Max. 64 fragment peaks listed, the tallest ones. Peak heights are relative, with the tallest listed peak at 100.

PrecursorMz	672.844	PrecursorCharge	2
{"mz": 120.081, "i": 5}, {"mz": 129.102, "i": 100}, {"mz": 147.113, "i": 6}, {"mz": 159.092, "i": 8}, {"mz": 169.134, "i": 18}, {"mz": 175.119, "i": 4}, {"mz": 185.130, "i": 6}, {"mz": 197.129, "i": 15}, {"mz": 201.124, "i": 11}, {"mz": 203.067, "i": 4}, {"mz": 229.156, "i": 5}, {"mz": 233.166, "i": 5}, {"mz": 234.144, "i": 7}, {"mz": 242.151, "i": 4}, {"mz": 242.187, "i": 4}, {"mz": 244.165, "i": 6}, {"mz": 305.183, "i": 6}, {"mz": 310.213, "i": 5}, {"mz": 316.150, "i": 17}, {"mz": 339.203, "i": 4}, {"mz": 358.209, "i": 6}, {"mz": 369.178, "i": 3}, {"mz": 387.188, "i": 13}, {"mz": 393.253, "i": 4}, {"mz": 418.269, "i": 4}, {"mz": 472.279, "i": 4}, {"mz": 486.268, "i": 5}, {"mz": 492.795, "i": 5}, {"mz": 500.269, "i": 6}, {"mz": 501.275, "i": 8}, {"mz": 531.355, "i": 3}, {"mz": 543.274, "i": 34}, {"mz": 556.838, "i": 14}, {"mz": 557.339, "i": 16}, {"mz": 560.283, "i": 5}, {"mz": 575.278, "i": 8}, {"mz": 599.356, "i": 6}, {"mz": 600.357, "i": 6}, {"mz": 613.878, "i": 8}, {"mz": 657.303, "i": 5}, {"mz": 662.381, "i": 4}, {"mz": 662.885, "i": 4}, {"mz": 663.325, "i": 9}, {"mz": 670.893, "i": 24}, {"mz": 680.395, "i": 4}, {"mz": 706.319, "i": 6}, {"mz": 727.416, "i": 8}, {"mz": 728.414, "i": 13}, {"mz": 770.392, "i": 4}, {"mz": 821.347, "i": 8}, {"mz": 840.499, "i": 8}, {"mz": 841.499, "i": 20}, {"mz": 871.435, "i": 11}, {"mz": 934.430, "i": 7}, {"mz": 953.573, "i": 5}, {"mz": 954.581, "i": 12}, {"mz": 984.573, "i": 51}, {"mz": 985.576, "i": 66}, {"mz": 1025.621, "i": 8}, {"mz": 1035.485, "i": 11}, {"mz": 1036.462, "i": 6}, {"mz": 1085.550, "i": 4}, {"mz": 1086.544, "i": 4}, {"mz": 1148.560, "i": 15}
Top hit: PVLTLDMPSSER (0.90)
Mods: none; Chemical formula: C57H97N15O20S; Calculated mass: 1343.6755 Da; Intensity explained: 14%; From protein: A-kinase anchor protein 12 (Akap12, Q5QD51); Species: Rattus norvegicus; Observed mass: 1343.673 Da; Residues the ladder does not order: P1-V2, P8-E11
Marked peaks:
| m/z | ion |
|---|---|
| 175.12 | y1 |
| 575.28 | y5 |
| 706.32 | y6 |
| 821.35 | y7 |
| 934.43 | y8 |
| 1035.49 | y9 |
| 1148.56 | y10 |
| 197.13 | b2 |
| 310.21 | b3 |
| 393.25 | b4-H2O |
| 169.13 | a2 |

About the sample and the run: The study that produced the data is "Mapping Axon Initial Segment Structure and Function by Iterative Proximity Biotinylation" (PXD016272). The sample derives from Rattus norvegicus. Experimental condition: strain: Sprague-Dawley; material: primary hippocampal neurons; extract: streptavidin pull-down of biotinylated proteins. Peptides were generated by digestion with trypsin. Fragment ions were generated by HCD.